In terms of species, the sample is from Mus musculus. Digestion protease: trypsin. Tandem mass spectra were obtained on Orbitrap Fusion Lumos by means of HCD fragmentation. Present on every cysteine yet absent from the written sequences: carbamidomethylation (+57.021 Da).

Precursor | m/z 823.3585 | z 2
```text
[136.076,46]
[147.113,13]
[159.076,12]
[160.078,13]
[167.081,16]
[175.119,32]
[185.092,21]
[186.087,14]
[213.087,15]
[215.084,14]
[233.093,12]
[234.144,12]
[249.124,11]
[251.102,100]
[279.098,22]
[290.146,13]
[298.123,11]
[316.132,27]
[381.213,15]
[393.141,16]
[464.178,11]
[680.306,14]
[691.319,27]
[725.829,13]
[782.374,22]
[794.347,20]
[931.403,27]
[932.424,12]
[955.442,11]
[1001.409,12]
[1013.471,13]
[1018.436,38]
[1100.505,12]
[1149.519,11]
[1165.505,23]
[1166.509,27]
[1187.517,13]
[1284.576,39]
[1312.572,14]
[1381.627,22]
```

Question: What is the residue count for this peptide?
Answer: Residues: 13.

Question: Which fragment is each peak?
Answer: 175.119 [y1] | 290.146 [y2] | 680.306 [y5] | 794.347 [y6] | 931.403 [y7] | 1018.436 [y8] | 1165.505 [y9] | 1312.572 [y10] | 233.093 [b2] | 1001.409 [y8-NH3] | 215.084 [b2-H2O] | 316.132 [b3-H2O] | 1166.509 [y9+i]

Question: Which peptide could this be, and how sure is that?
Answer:
1. MTTFFSHNFNEDR, probability 99%

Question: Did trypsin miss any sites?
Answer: No missed cleavages.

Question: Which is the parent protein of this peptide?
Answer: DmX-like protein 2 (Dmxl2, Q8BPN8), residues 1690 to 1702.